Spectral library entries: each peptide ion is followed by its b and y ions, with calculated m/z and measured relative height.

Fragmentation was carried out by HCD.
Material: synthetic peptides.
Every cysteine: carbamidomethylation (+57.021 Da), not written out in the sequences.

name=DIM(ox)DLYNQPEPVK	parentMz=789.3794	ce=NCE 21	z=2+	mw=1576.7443
m/z, Height, assignment
147.113, 21, y1
229.118, 11, b2
246.181, 2, y2
343.234, 49, y3
376.154, 35, b3
472.277, 4, y4
491.181, 48, b4
544.293, 1, y9(2+)
569.329, 77, y5
604.265, 56, b5
675.324, 84, y11(2+)
697.388, 17, y6
731.866, 6, y12(2+)
767.328, 29, b6
811.431, 61, y7
881.371, 8, b7
974.494, 100, y8
1009.430, 33, b8
1087.578, 15, y9
1106.482, 1, b9
1202.605, 36, y10
1235.525, 10, b10
1349.641, 10, y11
1431.646, 8, b12

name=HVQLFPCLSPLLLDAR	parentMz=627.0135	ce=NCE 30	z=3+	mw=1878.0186
m/z, Height, assignment
175.119, 6, y1
237.135, 8, b2
246.156, 23, y2
313.176, 4, b5(2+)
361.183, 6, y3
361.703, 5, b6(2+)
365.193, 7, b3
399.248, 31, y7(2+)
441.718, 5, b7(2+)
442.764, 4, y8(2+)
474.267, 13, y4
478.277, 20, b4
498.260, 8, b8(2+)
541.776, 14, b9(2+)
587.351, 24, y5
625.346, 65, b5
627.847, 17, y11(2+)
700.435, 15, y6
722.398, 5, b6
797.488, 100, y7
882.429, 24, b7
884.520, 33, y8
995.513, 9, b8
997.604, 11, y9
1082.545, 10, b9

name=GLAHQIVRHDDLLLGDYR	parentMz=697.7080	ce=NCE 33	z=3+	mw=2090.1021
m/z, Height, assignment
171.113, 14, b2
175.119, 34, y1
242.150, 12, b3
338.182, 100, y2
379.209, 11, b4
507.267, 10, b5
510.231, 10, y4
564.307, 9, b10(2+)
620.352, 6, b6
621.821, 32, b11(2+)
623.315, 15, y5
678.363, 15, b12(2+)
734.905, 11, b13(2+)
736.386, 27, y12(2+)
736.399, 27, y6
792.928, 18, y13(2+)
849.483, 19, y7
856.958, 37, y14(2+)
877.471, 17, b16(2+)
925.487, 19, y15(2+)
961.006, 8, y16(2+)
964.510, 17, y8
1079.537, 10, y9

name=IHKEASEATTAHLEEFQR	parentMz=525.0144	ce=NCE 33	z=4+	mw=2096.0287
m/z, Height, assignment
127.087, 7, b3(3+)
175.119, 26, y1
251.150, 36, b2
303.178, 7, y2
333.682, 5, b6(2+)
398.203, 8, b7(2+)
411.207, 14, y10(3+)
411.211, 14, y6(2+)
426.214, 9, b12(3+)
433.722, 8, b8(2+)
450.246, 16, y3
479.741, 33, y7(2+)
508.288, 8, b4
515.259, 18, y8(2+)
534.770, 21, b10(2+)
565.783, 34, y9(2+)
579.289, 31, y4
616.302, 100, y16(3+)
616.307, 100, y10(2+)
638.818, 10, b12(2+)
651.826, 72, y11(2+)
661.989, 74, y17(3+)
666.357, 9, b6
708.331, 67, y5
716.347, 23, y12(2+)
795.381, 14, y14(2+)
795.400, 14, b7
821.415, 60, y6
859.903, 11, y15(2+)
958.474, 22, y7
1029.511, 9, y8